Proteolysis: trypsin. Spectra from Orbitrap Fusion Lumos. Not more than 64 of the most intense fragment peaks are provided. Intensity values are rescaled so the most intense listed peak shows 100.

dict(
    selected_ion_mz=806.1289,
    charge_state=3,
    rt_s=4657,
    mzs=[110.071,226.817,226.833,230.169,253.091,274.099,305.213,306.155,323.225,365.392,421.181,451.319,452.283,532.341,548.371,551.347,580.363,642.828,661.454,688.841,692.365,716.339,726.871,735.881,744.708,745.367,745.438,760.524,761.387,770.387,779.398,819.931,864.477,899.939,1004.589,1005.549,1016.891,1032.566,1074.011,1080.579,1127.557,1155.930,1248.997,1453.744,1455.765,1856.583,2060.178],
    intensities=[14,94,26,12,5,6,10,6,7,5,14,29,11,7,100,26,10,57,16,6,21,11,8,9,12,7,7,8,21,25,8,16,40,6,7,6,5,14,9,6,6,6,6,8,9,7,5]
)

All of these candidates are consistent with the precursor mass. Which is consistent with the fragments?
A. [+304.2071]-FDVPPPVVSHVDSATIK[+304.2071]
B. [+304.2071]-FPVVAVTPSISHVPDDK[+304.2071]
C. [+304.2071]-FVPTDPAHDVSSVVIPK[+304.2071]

Candidate C.

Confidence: 0.99
Matched peaks: 548.371: y2, 642.828: b9 2+, 864.477: b5, 451.319: y1, 551.347: b2, 770.387: b12-H2O 2+, 692.365: b10 2+, 661.454: y3, 819.931: b13-H2O 2+, 1032.566: b7, 421.181: DPAH internal, 110.071: H immonium, 452.283: b1, 305.213: intact tag, 735.881: b11 2+, 726.871: b11-H2O 2+, 779.398: b12 2+, 760.524: y4, 306.155: PAH internal, 253.091: HD internal